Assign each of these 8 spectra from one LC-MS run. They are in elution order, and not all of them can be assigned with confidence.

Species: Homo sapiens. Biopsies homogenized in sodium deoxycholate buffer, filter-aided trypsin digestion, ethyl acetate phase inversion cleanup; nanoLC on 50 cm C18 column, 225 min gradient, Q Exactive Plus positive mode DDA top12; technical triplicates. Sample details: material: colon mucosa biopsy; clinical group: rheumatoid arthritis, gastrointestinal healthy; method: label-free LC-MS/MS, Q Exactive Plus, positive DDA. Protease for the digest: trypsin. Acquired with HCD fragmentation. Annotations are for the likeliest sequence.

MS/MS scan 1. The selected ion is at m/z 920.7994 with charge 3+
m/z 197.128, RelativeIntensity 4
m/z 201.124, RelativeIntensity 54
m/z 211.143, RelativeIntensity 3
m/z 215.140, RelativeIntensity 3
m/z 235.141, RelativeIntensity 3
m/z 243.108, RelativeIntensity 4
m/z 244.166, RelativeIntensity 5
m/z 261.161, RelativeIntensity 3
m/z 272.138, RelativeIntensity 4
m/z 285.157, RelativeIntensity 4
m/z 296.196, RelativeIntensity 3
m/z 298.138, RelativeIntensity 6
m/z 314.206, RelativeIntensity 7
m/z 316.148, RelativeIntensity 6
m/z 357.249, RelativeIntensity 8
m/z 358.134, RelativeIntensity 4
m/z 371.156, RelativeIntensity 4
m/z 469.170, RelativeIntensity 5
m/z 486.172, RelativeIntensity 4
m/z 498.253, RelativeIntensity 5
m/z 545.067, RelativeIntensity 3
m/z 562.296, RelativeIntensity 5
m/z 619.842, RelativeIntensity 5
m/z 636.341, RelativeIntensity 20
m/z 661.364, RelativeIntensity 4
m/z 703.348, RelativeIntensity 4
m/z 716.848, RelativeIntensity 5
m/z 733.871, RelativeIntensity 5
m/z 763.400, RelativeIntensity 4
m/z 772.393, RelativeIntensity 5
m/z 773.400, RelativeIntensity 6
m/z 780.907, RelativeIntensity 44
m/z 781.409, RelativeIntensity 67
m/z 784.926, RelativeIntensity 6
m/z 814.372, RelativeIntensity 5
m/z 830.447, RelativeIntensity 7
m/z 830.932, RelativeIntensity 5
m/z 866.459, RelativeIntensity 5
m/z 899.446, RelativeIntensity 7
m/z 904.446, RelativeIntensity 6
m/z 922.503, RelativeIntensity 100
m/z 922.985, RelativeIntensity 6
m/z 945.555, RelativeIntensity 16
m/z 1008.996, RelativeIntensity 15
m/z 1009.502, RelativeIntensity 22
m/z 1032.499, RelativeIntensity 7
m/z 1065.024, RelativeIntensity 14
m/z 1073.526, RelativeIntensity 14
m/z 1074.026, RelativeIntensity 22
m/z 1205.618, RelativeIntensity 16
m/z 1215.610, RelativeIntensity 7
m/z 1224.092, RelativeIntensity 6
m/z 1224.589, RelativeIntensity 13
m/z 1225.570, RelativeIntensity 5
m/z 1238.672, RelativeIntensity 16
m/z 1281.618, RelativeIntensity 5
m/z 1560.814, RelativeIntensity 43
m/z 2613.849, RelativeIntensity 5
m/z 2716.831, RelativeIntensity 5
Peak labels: y3 357.249; y13 1560.814; y13++ 780.907; y14++ 830.447; y16++ 922.985; y18++ 1008.996; y19++ 1073.526; y22++ 1224.092; b2 201.124; b3 314.206; y13-NH3++ 772.393; y19-NH3++ 1065.024; b3-H2O 296.196; b5-H2O 498.253; int(NAV) 285.157; int(LSN[Deamidated]-H2O) 298.138; int(LSN[Deamidated]) 316.148; int(GDNA) 358.134; y13++ iso1 781.409; y18++ iso1 1009.502; y19++ iso1 1074.026; y22++ iso1 1224.589
Sequence: SLLSN[Deamidated]VEGDNAVPMQHNNRPTQPLK
Certainty: fairly high
Modifications: deamidation on N5
Molecular formula: C116H190N36O40S
Calculated mass: 2759.3661 Da
Error: +3.7 ppm
Organism: Homo sapiens
Neutral mass: 2759.376 Da
Residues the ladder does not order: S1-L2, S4-V6, G8-D9, N10-A11, P13-Q22, P23-K25

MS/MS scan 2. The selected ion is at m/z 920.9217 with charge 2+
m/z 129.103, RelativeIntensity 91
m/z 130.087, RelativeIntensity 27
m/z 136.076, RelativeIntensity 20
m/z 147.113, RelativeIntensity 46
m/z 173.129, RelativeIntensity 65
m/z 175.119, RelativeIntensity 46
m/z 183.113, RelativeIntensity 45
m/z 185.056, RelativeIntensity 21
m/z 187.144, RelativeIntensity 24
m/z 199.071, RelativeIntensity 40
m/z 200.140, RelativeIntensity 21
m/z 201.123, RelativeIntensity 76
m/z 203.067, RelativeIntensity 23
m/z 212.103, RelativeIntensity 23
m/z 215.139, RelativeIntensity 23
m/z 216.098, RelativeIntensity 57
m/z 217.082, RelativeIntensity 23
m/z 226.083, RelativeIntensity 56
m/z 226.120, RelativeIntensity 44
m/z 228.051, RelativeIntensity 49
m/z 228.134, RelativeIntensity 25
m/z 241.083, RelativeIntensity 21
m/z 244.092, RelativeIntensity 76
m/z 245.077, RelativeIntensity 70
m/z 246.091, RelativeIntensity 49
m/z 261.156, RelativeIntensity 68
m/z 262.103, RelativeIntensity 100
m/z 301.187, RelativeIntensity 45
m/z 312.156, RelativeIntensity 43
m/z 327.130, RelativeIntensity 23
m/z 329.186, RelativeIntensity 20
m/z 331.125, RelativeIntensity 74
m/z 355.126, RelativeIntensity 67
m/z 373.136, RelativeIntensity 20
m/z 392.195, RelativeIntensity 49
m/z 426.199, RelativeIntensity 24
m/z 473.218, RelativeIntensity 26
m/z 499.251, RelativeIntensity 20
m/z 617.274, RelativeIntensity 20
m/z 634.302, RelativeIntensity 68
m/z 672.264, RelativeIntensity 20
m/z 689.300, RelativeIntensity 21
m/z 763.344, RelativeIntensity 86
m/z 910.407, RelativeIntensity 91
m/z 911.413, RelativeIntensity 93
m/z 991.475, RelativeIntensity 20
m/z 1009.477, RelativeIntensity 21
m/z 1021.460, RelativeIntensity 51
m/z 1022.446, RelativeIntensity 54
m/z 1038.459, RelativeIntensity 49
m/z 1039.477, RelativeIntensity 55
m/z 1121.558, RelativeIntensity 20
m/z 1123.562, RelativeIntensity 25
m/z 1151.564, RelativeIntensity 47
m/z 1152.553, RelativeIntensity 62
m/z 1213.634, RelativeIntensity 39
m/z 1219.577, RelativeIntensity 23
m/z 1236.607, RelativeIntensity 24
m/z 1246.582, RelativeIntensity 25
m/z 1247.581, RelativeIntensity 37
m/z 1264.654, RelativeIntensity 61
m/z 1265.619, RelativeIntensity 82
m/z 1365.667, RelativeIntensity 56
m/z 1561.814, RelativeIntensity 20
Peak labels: y1 147.113; y2 261.156; y3 392.195; y5 634.302; y6 763.344; y7 910.407; y8 1038.459; y9 1151.564; y10 1265.619; b2 201.123; b6 689.300; y1-H2O 129.103; y1-NH3 130.087; y5-NH3 617.274; y8-NH3 1021.460; y10-H2O 1247.581; b2-H2O 183.113; b3-H2O 312.156; b4-H2O 426.199; b6-NH3 672.264; a2 173.129; p-H2O++ 911.413; int(SEN) 331.125; int(NMNL) 473.218
Sequence: ISENMNLQFENQMNK isolated at M+1
Certainty: fairly high
Modifications: none
Molecular formula: C76H122N22O27S2
Calculated mass: 1838.8291 Da
Organism: Homo sapiens
Neutral mass: 1839.829 Da (M+1 peak)
Residues the ladder does not order: I1-S2, E3-M5, N11-Q12

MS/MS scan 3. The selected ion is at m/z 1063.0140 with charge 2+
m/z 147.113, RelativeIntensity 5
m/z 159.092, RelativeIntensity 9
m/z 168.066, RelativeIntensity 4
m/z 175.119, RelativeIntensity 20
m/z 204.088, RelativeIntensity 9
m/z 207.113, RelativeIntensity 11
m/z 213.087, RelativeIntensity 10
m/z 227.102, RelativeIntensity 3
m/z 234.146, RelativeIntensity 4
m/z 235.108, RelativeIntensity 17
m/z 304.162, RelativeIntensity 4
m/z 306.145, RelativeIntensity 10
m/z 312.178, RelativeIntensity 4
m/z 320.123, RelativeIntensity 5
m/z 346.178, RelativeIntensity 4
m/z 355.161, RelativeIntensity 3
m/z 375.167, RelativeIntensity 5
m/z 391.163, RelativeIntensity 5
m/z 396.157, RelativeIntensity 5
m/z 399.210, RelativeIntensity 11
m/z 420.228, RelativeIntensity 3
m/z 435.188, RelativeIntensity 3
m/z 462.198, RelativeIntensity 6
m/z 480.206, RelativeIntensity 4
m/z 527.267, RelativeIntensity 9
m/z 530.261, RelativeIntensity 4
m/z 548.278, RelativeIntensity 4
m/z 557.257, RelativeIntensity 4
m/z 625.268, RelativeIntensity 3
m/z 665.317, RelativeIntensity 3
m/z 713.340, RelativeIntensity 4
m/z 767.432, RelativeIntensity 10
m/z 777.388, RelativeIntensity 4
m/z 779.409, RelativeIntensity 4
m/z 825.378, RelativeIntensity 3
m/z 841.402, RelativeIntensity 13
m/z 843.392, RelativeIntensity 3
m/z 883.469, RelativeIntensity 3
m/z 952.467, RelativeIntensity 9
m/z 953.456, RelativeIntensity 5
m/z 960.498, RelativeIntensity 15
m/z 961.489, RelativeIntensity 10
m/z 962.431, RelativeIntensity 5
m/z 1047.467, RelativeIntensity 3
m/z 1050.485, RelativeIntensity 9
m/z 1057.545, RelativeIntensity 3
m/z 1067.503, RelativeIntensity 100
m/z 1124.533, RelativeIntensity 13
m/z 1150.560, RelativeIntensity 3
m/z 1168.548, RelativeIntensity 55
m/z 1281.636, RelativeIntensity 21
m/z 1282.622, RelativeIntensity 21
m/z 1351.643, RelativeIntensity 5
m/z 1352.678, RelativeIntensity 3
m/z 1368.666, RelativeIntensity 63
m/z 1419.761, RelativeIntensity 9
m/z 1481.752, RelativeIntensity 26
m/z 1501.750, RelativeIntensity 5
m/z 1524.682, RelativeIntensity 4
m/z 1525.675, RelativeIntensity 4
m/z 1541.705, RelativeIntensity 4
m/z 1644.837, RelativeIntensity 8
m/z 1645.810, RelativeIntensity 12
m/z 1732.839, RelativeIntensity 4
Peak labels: y1 175.119; y2 312.178; y3 399.210; y13 1645.810; y14 1732.839; b2 235.108; b3 306.145; b5 480.206; b8 843.392; y7-H2O 953.456; y11-NH3 1352.678; b4-H2O 375.167; b5-H2O 462.198; b6-H2O 625.268; b8-H2O 825.378; a2 207.113; imm. W 159.092
Sequence: YAASSYLSLTPEQ[Deamidated]WKSHR
Certainty: medium
Other candidates: YAASSYLSLTPEQWKSHR isolated at M+1 (very low)
Neutral mass: 2124.013 Da

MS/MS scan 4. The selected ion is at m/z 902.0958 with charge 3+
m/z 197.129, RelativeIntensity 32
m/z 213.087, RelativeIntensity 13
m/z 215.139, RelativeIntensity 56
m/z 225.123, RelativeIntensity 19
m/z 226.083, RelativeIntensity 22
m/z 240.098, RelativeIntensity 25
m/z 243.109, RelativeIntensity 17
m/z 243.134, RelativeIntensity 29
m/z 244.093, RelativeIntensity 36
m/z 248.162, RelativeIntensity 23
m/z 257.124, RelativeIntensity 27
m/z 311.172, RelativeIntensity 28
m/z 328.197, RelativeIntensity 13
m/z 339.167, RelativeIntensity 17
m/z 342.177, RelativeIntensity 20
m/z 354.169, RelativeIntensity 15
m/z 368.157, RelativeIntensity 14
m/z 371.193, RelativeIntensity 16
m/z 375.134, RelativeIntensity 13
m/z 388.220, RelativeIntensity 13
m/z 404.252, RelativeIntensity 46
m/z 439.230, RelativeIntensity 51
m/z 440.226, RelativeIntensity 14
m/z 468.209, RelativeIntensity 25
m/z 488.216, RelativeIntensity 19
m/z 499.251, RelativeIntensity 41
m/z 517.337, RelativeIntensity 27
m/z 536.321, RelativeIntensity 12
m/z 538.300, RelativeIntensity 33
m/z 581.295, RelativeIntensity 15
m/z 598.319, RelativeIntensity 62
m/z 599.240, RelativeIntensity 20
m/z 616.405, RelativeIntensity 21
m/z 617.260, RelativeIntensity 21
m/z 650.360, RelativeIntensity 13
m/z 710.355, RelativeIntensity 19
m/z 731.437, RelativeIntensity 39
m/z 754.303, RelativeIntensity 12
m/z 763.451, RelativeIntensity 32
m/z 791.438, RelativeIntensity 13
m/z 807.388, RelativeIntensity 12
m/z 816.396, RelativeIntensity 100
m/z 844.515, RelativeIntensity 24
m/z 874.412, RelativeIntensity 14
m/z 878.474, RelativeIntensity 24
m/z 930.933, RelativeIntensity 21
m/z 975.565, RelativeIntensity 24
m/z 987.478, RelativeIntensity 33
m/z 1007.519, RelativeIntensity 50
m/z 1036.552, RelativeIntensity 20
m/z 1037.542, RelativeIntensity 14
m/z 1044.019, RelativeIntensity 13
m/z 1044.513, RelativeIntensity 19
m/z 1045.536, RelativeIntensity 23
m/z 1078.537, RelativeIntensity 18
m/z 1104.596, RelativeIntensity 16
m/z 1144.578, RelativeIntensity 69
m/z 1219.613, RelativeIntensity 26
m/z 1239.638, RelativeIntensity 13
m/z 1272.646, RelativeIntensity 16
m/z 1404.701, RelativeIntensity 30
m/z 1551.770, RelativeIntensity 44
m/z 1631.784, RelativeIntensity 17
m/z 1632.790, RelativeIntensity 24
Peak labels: y4 536.321; y5 650.360; y6 763.451; y7 878.474; y8 1007.519; y9 1144.578; y10 1272.646; y11++ 710.355; y13 1631.784; y13++ 816.396; y15++ 930.933; y16++ 987.478; y17++ 1044.019; b2 243.134; b5 617.260; y13-H2O++ 807.388; b2-H2O 225.123; b3-H2O 354.169; b4-H2O 468.209; a2 215.139; int(ENM) 375.134; int(IENM) 488.216; y17++ iso1 1044.513; y13 iso1 1632.790
Sequence: EIENMILNDPDFQHEDLNFLTR isolated at M+1
Certainty: fairly high
Modifications: none
Molecular formula: C118H179N31O40S
Calculated mass: 2702.2646 Da
Organism: Homo sapiens
Neutral mass: 2703.266 Da (M+1 peak)
Residues the ladder does not order: E1-I2, E3-M5, N8-D9, P10-D11, F19-R22

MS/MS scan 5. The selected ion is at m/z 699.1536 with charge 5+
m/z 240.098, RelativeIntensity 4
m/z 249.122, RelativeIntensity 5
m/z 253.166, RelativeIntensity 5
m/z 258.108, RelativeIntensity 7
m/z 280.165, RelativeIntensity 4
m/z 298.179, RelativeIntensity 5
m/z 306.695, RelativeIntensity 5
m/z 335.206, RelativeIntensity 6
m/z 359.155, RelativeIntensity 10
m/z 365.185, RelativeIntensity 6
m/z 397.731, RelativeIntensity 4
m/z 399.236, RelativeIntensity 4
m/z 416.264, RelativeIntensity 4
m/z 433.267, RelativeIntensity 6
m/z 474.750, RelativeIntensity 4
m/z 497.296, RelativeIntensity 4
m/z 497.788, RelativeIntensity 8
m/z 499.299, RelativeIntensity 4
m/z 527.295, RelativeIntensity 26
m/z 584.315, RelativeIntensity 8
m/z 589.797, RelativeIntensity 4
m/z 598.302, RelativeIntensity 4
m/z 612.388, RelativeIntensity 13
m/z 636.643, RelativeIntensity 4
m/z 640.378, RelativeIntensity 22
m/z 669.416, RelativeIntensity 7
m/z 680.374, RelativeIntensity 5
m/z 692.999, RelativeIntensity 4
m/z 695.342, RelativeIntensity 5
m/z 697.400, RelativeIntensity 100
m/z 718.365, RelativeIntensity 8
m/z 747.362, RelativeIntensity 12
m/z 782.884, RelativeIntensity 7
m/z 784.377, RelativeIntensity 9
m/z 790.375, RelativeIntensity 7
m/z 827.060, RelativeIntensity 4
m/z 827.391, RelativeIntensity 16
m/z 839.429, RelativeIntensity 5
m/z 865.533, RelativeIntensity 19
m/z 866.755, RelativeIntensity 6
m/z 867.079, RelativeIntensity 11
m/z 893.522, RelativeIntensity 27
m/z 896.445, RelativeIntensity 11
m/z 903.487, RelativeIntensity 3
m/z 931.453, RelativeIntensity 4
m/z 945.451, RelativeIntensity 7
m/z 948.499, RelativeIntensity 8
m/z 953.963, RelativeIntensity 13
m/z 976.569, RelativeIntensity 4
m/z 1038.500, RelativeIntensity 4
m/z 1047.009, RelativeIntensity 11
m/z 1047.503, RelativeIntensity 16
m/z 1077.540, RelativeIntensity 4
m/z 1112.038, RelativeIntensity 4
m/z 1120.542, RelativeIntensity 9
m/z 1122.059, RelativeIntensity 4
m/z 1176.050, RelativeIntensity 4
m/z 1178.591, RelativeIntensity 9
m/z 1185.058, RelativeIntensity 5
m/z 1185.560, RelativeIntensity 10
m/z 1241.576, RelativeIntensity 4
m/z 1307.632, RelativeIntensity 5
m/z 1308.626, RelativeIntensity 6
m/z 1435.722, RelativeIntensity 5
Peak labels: y3 365.185; y8 948.499; y8++ 474.750; y9 1077.540; y10 1178.591; y10++ 589.797; y11 1307.632; y12 1435.722; y12++ 718.365; y13++ 782.884; y14++ 839.429; y15++ 896.445; y16++ 953.963; y17++ 1047.009; y18++ 1120.542; y18+++ 747.362; y19++ 1185.058; y19+++ 790.375; b3 399.236; b4 527.295; b5 640.378; b6 697.400; b7++ 397.731; b8 893.522; b9++ 497.788; y16-NH3++ 945.451; y17-NH3++ 1038.500; y19-H2O++ 1176.050; b2-NH3 253.166; b6-NH3 680.374; b9-H2O 976.569; a4 499.299; a5 612.388; int(EQ-H2O) 240.098; int(EQ) 258.108; int(PVT-H2O) 280.165; int(PVT) 298.179; int(TQE) 359.155; y17++ iso1 1047.503; y19++ iso1 1185.560; y11 iso1 1308.626
Sequence: LREQLGPVTQEFWDNLEKETEGLRQEMSK isolated at M+1
Certainty: fairly high
Modifications: none
Molecular formula: C151H240N42O51S
Calculated mass: 3489.7198 Da
Organism: Homo sapiens
Neutral mass: 3490.732 Da (M+1 peak)
Residues the ladder does not order: L1-E3, G22-E26, M27-K29

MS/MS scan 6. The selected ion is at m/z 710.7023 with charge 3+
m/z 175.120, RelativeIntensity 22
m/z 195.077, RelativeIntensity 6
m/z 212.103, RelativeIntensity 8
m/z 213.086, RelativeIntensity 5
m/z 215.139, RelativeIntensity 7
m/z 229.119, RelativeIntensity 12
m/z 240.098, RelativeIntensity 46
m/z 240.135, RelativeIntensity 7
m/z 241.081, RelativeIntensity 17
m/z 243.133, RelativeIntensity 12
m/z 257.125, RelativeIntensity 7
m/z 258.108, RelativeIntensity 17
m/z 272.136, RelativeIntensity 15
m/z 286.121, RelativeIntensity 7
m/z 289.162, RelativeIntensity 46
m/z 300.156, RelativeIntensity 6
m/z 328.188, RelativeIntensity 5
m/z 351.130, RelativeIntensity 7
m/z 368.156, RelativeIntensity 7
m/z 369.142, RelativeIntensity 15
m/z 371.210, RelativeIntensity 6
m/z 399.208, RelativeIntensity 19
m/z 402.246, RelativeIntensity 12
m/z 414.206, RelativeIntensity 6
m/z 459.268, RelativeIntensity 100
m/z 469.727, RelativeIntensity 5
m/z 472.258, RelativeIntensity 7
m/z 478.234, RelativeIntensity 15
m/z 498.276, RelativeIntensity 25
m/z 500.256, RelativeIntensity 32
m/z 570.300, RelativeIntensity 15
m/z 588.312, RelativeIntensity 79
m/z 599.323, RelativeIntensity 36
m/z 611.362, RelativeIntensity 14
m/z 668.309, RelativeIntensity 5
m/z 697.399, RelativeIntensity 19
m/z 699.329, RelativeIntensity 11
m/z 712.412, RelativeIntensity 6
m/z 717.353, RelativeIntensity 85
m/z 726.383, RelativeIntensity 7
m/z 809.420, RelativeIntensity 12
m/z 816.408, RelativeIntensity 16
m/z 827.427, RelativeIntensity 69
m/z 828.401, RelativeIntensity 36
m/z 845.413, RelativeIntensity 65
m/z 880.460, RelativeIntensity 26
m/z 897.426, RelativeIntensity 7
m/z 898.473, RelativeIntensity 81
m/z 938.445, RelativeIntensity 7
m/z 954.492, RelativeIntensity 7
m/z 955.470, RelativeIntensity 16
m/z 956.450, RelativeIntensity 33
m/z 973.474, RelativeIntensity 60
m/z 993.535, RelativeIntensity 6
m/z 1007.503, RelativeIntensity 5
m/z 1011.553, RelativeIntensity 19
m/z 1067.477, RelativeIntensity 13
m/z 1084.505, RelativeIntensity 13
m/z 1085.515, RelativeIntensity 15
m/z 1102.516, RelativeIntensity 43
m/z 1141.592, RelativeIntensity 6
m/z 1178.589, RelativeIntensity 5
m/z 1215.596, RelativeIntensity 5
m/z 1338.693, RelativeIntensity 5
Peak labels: y1 175.120; y2 289.162; y3 402.246; y4 459.268; y5 588.312; y6 717.353; y7 845.413; y14++ 816.408; y2-NH3 272.136; y5-H2O 570.300; y7-H2O++ 414.206; y8-H2O 956.450; b2-H2O 240.135; b14-H2O++ 827.427; int(IE-CO) 215.139; int(EQ-H2O) 240.098; int(IE) 243.133; int(EQ) 258.108; int(EGL) 300.156
Sequence: [Acetyl]-SKLKSIEQSIEQEEGLNR
Certainty: fairly high
Modifications: acetylation on the N-terminus
Molecular formula: C89H152N26O34
Calculated mass: 2129.0964 Da
Error: -5.3 ppm
Organism: Homo sapiens
Neutral mass: 2129.085 Da
Residues the ladder does not order: S1-K4, S5-E11

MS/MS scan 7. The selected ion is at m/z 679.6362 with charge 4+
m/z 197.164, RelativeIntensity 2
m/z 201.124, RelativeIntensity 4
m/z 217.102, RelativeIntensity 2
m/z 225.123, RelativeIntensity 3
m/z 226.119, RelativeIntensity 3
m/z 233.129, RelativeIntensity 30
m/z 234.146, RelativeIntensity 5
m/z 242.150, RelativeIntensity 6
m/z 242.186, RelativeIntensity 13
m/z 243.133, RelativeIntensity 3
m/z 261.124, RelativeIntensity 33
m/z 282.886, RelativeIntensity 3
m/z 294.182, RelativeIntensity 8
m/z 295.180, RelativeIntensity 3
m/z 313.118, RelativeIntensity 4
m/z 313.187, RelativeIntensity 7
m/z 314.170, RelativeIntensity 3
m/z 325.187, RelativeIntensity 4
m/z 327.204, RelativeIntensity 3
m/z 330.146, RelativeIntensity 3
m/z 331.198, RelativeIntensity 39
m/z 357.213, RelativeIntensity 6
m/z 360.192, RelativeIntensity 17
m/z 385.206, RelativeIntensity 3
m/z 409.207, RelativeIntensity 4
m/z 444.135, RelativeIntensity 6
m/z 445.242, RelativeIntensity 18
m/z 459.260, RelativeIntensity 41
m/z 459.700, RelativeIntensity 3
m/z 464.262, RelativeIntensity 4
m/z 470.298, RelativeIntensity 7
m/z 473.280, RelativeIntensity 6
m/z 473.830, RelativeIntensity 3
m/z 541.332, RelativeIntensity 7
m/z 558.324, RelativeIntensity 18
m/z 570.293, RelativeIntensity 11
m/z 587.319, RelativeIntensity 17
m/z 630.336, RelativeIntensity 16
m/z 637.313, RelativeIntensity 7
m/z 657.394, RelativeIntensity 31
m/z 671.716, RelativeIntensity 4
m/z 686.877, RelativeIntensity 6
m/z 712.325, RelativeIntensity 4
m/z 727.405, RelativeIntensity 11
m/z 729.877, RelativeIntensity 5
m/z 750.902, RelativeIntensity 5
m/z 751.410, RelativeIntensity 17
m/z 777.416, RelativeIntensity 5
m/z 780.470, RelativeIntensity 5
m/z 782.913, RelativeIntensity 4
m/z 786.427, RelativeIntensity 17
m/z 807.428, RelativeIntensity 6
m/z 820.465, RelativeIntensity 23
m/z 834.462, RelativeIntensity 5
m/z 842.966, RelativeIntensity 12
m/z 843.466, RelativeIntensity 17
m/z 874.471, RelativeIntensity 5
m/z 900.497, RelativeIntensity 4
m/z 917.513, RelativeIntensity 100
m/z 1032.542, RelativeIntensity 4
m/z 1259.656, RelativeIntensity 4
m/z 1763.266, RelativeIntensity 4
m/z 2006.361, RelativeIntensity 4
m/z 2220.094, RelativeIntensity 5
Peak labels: y2 234.146; y3 331.198; y4 445.242; y5 558.324; y6 657.394; y7 820.465; y8 917.513; y8++ 459.260; b2 242.186; b3 357.213; b4 470.298; b5 541.332; b7 727.405; b8 874.471; b11 1259.656; b11++ 630.336; b12++ 686.877; b13++ 750.902; b14++ 786.427; b15++ 842.966; y3-H2O 313.187; y3-NH3 314.170; y8-NH3 900.497; b14-H2O++ 777.416; b15-NH3++ 834.462; int(PY-CO) 233.129; int(QL) 242.150; int(PY) 261.124; int(LNP) 325.187; int(VLN) 327.204; int(PYV) 360.192; int(IPYV) 473.280; int(PYVLN) 587.319; b13++ iso1 751.410; b15++ iso1 843.466
Sequence: LKDIAGEFKEQLQALIPYVLNPSK isolated at M+1
Certainty: fairly high
Modifications: none
Molecular formula: C126H204N30O36
Calculated mass: 2713.5055 Da
Organism: Homo sapiens
Neutral mass: 2714.516 Da (M+1 peak)
Residues the ladder does not order: L1-K2, G6-E7, K9-Q11, S23-K24

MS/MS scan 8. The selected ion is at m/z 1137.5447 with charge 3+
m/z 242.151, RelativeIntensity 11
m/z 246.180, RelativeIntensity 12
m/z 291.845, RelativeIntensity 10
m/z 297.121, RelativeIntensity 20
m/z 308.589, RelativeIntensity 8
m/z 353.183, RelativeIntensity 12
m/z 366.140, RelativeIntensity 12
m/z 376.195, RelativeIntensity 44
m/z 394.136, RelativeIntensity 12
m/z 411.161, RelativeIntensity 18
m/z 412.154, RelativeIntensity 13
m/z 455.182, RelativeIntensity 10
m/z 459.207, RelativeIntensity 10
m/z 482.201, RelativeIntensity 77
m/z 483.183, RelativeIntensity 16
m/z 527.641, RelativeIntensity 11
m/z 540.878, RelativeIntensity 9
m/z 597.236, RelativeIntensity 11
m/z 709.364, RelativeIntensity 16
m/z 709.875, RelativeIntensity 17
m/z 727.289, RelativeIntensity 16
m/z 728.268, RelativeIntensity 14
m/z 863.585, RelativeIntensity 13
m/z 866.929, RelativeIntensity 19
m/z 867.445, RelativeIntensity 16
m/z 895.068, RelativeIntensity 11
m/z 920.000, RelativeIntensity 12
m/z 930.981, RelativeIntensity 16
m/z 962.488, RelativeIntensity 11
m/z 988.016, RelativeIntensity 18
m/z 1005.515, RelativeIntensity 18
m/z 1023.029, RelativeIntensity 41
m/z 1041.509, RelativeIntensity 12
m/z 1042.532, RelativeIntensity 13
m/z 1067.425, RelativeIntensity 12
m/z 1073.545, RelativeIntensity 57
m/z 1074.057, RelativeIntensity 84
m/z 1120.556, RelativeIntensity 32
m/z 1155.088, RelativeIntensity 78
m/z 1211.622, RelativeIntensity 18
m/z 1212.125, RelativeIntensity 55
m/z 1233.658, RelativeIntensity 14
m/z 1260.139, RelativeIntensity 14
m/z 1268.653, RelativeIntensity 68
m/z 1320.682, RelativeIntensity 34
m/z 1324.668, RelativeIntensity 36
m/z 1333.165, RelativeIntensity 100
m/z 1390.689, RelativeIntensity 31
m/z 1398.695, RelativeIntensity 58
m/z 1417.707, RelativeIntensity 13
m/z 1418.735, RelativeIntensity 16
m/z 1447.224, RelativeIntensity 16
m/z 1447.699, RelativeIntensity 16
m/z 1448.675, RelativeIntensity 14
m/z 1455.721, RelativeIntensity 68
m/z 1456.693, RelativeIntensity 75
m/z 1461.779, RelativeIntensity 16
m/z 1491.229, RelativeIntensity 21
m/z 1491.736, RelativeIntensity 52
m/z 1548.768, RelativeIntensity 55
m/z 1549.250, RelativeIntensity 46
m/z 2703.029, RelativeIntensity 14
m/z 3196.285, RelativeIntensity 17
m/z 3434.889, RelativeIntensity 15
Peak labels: y4 376.195; y9 962.488; y13 1417.707; y13++ 709.364; y16++ 866.929; y17++ 930.981; y19++ 1023.029; y20++ 1073.545; y21++ 1155.088; y22++ 1211.622; y23++ 1268.653; y24++ 1333.165; y25++ 1398.695; y26++ 1455.721; y27++ 1491.229; y23-NH3++ 1260.139; y24-NH3++ 1324.668; b3-H2O 297.121; b4-H2O 411.161; b4-NH3 412.154; b5-H2O 482.201; b5-NH3 483.183; b6-NH3 597.236; b7-H2O 727.289; b7-NH3 728.268; int(LQ) 242.151; y22++ iso1 1212.125; y27++ iso1 1491.736
Sequence: EGQNANMENLYTALQSIDRGEIVNMLEGSGR isolated at M+1
Certainty: fairly high
Modifications: none
Molecular formula: C140H229N43O52S2
Calculated mass: 3408.6038 Da
Organism: Homo sapiens
Neutral mass: 3409.612 Da (M+1 peak)
Residues the ladder does not order: E1-N4, A13-L14, S16-D18, R19-I22, V23-E27, G28-R31